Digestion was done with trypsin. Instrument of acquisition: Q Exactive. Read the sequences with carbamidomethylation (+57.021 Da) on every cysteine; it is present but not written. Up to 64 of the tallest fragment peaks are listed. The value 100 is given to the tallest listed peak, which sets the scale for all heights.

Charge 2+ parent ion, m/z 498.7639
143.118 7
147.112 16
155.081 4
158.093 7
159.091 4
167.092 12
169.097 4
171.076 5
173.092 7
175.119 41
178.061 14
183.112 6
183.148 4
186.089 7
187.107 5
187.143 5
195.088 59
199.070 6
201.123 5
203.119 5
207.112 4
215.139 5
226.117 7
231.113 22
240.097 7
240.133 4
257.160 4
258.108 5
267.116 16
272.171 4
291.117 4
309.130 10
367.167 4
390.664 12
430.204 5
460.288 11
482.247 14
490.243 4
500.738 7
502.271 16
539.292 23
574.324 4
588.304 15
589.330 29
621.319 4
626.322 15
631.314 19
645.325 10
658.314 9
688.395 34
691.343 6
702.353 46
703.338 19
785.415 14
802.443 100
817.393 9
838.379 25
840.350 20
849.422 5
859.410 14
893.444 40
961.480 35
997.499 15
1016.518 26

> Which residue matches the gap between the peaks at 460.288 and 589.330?
Subtraction gives 129.042, which matches the residue mass of glutamate (E) (129.043).

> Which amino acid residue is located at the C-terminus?
It is arginine (R).

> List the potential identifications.
GHNVETALR [very strong, 99%]

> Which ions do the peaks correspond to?
* 175.119 = y1 +R
* 460.288 = y4 +TAL
* 589.330 = y5 +E
* 688.395 = y6 +V
* 802.443 = y7 +N
* 195.088 = b2 +GH
* 309.130 = b3 +N
* 158.093 = y1-NH3
* 785.415 = y7-NH3
* 291.117 = b3-H2O
* 167.092 = a2

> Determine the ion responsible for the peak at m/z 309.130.
m/z 309.130 = b3; the first 3 residues (GHN), charge 1+.

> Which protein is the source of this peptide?
Heat shock 70 kDa protein 12B (HSPA12B, Q96MM6), residues 423 to 431.